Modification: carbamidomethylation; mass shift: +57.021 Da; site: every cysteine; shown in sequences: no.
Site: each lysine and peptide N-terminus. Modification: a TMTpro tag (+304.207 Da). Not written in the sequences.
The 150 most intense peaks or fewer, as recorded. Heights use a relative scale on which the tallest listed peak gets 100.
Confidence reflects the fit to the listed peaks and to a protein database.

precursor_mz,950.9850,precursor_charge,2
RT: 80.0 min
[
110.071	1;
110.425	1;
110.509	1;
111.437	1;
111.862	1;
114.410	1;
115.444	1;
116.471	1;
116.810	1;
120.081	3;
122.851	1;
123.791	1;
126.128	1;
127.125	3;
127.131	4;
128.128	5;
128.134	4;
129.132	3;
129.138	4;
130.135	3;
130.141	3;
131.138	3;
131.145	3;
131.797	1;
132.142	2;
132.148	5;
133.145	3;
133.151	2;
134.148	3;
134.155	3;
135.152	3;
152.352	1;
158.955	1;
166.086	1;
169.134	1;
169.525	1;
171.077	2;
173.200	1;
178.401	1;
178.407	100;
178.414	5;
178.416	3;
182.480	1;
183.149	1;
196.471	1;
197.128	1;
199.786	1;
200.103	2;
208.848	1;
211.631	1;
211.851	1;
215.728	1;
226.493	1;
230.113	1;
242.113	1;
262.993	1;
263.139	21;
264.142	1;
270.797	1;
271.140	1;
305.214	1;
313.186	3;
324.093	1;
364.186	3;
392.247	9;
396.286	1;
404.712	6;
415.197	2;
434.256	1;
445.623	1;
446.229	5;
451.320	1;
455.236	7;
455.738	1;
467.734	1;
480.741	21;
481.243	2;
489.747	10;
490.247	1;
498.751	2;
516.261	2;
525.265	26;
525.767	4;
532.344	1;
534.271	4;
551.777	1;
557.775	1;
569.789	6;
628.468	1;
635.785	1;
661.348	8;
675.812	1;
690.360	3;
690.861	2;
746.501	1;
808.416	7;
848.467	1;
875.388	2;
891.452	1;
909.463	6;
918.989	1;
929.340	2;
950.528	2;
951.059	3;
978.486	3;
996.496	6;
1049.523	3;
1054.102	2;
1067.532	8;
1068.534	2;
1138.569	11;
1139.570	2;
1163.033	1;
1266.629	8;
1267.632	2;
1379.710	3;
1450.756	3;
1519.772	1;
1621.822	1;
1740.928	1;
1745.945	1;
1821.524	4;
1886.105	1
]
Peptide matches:
1. SPGDFTSAAQLASTPF - 0.99
Modified residues: only the fixed ones; Calculated mass: 1899.9539 Da; Share of listed intensity explained: 39%; Source protein: Mitotic checkpoint serine/threonine-protein kinase BUB1 (BUB1, O43683); Location: 596-611; Species: Homo sapiens; Precursor neutral mass: 1899.955 Da; Peptide ends: one end was not made by the enzyme
Peaks accounted for:
ion	m/z
y1	166.086
y2	263.139
y3	364.186
b1	392.247
b4	661.348
b5	808.416
b6	909.463
b7	996.496
b8	1067.532
b9	1138.569
b10	1266.629
b11	1379.710
b12	1450.756
b6-H2O	891.452
b7-H2O	978.486
b8-H2O	1049.523
b13-H2O	1519.772
SAA internal	230.113
AAQ internal	271.140
AQL internal	313.186
immonium F	120.081
cleaved tag	305.214
reporter	126.128
reporter	127.125
reporter	127.131
reporter	128.128
reporter	128.134
reporter	129.132
reporter	129.138
reporter	130.135
reporter	130.141
reporter	131.138
reporter	131.145
reporter	132.142
reporter	132.148
reporter	133.145
reporter	133.151
reporter	134.148
reporter	134.155
reporter	135.152
y2 M+1	264.142
b8 M+1	1068.534
b9 M+1	1139.570
b10 M+1	1267.632

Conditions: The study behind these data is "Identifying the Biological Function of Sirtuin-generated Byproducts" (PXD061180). The sample material stems from Homo sapiens. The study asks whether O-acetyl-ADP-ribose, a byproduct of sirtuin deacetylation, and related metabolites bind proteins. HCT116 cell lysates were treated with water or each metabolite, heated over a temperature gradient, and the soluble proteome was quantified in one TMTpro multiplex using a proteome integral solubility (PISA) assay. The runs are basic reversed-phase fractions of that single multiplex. Proteolysis: trypsin. The mass spectrometer used was Orbitrap Fusion Lumos, with HCD as the fragmentation method.